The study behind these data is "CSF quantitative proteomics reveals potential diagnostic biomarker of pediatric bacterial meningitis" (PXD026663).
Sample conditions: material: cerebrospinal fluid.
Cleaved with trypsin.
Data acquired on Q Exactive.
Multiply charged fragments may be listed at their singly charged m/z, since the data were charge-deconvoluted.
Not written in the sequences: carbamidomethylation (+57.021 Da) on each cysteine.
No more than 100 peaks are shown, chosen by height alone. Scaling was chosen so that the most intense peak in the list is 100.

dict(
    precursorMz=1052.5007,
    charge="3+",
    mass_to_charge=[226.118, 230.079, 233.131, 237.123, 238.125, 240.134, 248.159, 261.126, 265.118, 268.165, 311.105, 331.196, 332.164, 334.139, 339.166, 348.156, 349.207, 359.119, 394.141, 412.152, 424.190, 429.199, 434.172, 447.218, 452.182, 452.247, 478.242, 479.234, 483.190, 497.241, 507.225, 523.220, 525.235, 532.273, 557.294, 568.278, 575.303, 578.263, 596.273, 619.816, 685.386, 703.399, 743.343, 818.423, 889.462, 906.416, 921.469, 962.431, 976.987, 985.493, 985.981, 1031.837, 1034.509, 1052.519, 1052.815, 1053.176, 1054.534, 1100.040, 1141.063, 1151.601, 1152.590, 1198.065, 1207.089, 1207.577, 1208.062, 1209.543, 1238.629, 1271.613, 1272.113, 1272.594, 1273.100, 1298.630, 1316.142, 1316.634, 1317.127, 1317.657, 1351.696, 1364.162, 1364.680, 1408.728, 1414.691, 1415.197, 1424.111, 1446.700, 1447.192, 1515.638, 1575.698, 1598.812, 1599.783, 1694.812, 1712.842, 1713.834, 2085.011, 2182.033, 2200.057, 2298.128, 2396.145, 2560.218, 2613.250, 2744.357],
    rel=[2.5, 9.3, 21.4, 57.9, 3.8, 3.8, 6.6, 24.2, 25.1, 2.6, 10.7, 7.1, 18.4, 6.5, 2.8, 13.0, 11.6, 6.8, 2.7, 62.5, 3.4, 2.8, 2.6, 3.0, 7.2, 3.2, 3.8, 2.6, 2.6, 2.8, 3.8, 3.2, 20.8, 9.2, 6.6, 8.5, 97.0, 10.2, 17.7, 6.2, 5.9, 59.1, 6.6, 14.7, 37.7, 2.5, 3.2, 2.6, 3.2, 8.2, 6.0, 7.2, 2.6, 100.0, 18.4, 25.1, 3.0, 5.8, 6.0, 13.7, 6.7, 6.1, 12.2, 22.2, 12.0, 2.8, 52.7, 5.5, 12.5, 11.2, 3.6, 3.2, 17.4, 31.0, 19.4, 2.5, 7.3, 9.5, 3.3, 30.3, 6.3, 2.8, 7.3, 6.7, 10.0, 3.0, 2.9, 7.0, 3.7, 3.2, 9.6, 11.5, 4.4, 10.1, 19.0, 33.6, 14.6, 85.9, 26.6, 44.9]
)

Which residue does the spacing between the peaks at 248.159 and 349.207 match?
The distance between the peaks is 101.048, which fits the residue mass of threonine (T), 101.048.

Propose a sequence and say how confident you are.
TYM[+15.9949]LAFDVNDEKNW[+3.9949]GLSVYADKPETTK
ID confidence: highly likely, 90%

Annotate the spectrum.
[(230.079, "internal ND"), (233.131, "internal M[+15.9949]L-CO"), (237.123, "a2"), (238.125, "a2 13C"), (248.159, "y2"), (261.126, "internal M[+15.9949]L"), (265.118, "b2"), (311.105, "internal YM[+15.9949]"), (331.196, "y3-H2O"), (332.164, "internal M[+15.9949]LA"), (334.139, "internal AFD"), (348.156, "b3-CH4SO"), (349.207, "y3"), (359.119, "internal NDE"), (394.141, "b3-H2O"), (412.152, "b3"), (424.190, "internal YM[+15.9949]L"), (429.199, "internal PETT"), (478.242, "y4"), (479.234, "internal M[+15.9949]LAF"), (497.241, "a4"), (507.225, "b4-H2O"), (525.235, "b4"), (532.273, "b5-CH4SO"), (557.294, "y5-H2O"), (568.278, "a5"), (575.303, "y5"), (578.263, "b5-H2O"), (596.273, "b5"), (619.816, "y11 2+"), (685.386, "y6-H2O"), (703.399, "y6"), (743.343, "b6"), (818.423, "y7"), (889.462, "y8"), (976.987, "y17-NH3 2+"), (985.493, "y17 2+"), (1034.509, "y9-H2O"), (1100.040, "y19 2+"), (1141.063, "y20-NH3 2+"), (1151.601, "y10"), (1198.065, "y21-H2O 2+"), (1207.089, "y21 2+"), (1238.629, "y11"), (1271.613, "y22-H2O 2+"), (1272.113, "y22-NH3 2+"), (1316.142, "y23 2+"), (1316.634, "y23 2+ 13C"), (1317.127, "y23 2+ 13C2"), (1351.696, "y12"), (1364.162, "y24-NH3 2+"), (1408.728, "y13"), (1598.812, "y14"), (1694.812, "y15-H2O"), (1712.842, "y15"), (1713.834, "y15 13C"), (2085.011, "y18"), (2182.033, "y19-NH3"), (2298.128, "y20"), (2396.145, "y21-NH3"), (2560.218, "y22"), (2613.250, "y23-H2O"), (2744.357, "y24")]

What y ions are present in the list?
y2, y3, y4, y5, y6, y7, y8, y10, y11, y12, y13, y14, y15, y17, y18, y19, y20, y21, y22, y23 and y24.

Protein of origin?
Alpha-1-acid glycoprotein 1 (ORM1, P02763), residues 127 to 153.

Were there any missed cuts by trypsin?
1, after K12.